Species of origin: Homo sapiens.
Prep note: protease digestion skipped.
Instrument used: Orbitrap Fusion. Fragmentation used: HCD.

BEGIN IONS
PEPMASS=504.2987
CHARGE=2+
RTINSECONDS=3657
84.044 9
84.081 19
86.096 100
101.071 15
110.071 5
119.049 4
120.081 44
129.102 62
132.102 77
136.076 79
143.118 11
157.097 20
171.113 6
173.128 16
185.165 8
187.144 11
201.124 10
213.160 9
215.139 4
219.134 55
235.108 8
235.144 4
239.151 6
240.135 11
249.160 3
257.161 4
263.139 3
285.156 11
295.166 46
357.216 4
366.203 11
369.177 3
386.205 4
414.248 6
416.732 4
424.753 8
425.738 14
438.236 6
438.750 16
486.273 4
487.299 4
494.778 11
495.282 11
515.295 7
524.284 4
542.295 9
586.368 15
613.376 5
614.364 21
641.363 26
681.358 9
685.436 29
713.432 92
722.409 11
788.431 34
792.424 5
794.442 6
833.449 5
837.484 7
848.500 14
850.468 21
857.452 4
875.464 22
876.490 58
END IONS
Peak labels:
ion	m/z
y1 +I	132.102
y2 +Y	295.166
y7	837.484
b2 +GL	171.113
b4 +SR	414.248
b5 +T	515.295
b6 +V	614.364
b7 +V	713.432
b7 2+	357.216
b8 +Y	876.490
b8 2+	438.750
b3-H2O	240.135
a2	143.118
a5	487.299
a6	586.368
a7	685.436
a8	848.500
int LS-CO	173.128
int LS	201.124
int VY-CO	235.144
int VY	263.139
immonium L/I	86.096
immonium Y	136.076
Putative IDs:
- GLSRTVVYI, probability 99%
Modified residues: none
Elemental formula: C46H78N12O13
Theoretical neutral mass: 1006.5811 Da
Intensity explained: 54%
Backbone bonds with an ion: 6 of 8
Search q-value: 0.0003
Source protein: GTPase-activating protein and VPS9 domain-containing protein 1 (GAPVD1, Q14C86)
Observed mass: 1006.583 Da
Probable second peptide in the scan: GVQKEVFSL/2 at m/z 503.78, with b2 157.097, y2 219.134, b3 285.156, y3 366.203, b5 542.295, b6 641.363, y6 722.409, b7 788.431, y7 850.468, b8 875.464